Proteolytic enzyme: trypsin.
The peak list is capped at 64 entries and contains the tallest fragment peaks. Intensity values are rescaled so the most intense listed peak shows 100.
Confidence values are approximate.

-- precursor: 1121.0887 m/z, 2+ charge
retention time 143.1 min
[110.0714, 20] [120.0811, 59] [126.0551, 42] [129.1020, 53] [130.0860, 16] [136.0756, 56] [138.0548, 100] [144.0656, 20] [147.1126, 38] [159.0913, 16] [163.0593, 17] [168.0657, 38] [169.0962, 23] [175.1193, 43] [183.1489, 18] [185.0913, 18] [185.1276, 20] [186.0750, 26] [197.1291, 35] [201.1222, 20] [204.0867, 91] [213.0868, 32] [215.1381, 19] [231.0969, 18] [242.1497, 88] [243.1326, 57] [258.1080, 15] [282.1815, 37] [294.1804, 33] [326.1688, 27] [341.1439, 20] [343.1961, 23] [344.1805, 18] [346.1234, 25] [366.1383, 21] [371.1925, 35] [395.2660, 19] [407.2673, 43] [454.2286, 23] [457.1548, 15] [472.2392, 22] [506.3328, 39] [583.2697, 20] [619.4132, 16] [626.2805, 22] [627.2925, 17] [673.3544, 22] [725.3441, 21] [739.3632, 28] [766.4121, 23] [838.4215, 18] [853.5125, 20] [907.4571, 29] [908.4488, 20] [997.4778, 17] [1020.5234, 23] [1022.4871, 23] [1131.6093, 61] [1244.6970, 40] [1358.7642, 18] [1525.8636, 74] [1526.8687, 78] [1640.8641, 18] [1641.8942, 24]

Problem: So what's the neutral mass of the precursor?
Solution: 2240.163 Da, from (m/z − 1.00728) × 2.

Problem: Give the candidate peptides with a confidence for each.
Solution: GALETEDPALIYDYAIVLFK
P(correct): 99%

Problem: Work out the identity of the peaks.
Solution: 120.08 immonium F; 129.10 y1-H2O+; 130.09 y1-NH3+; 136.08 immonium Y; 147.11 y1+; 242.15 b3+; 282.18 internal PAL; 294.18 y2+; 326.17 internal LET-H2O; 343.20 a4+; 344.18 internal LET; 346.12 internal TED; 371.19 b4+; 395.27 internal PALI; 407.27 y3+; 454.23 b5-H2O+; 472.24 b5+; 506.33 y4+; 583.27 b6-H2O+; 619.41 y5+; 673.35 internal PALIYD; 853.51 y7+; 997.48 b10+; 1131.61 y9+; 1244.70 y10+; 1525.86 y13+; 1526.87 y13+ isotope

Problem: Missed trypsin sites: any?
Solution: The peptide contains none.

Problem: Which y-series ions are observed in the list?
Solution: y1, y2, y3, y4, y5, y7, y9, y10 and y13.

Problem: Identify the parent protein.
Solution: Protein sel-1 homolog 3 (Sel1l3, Q80TS8), residues 725 to 744.